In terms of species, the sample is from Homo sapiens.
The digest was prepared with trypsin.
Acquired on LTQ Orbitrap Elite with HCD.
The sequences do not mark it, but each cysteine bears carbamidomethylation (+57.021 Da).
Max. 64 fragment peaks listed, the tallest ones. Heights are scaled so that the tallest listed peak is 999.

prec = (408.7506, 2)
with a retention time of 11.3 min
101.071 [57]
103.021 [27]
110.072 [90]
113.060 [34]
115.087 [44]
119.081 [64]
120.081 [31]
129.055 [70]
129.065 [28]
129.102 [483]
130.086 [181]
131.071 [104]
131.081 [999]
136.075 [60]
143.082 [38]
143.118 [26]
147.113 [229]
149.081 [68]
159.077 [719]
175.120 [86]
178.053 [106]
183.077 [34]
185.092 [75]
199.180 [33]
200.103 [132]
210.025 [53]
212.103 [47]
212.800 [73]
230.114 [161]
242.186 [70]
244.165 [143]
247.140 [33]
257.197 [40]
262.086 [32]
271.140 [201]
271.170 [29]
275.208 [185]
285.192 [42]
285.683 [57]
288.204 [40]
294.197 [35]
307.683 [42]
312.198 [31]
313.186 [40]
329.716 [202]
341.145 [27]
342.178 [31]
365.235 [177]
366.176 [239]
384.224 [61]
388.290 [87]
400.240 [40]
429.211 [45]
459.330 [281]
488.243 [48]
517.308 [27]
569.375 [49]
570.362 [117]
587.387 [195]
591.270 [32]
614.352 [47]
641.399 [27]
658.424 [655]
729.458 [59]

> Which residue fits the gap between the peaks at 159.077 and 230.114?
Delta = 71.037; match: alanine (A) (residue mass 71.037).

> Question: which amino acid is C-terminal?
Lysine, written K.

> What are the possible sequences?
SAAQALKK, probability 0.99

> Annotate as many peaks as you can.
101.071 immonium Q; 115.087 AA-28 internal; 129.102 y1-18; 130.086 y1-17; 131.081 a2; 143.082 AA internal; 147.113 y1; 159.077 b2; 200.103 AQ internal; 212.103 b3-18; 230.114 b3; 242.186 LK internal; 257.197 y2-18; 271.140 AAQ internal; 275.208 y2; 285.683 y5-17^2; 294.197 y5^2; 313.186 QAL internal; 329.716 y6^2; 341.145 b4-17; 342.178 AAQA internal; 365.235 y7^2; 384.224 AQAL internal; 388.290 y3; 400.240 prec-17^2; 429.211 b5; 459.330 y4; 570.362 y5-17; 587.387 y5; 641.399 y6-17; 658.424 y6; 729.458 y7

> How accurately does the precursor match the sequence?
The computed m/z is 408.7505; the error is therefore +0.2 ppm.

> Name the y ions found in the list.
y1, y2, y3, y4, y5, y6 and y7.

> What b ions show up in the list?
b2, b3 and b5.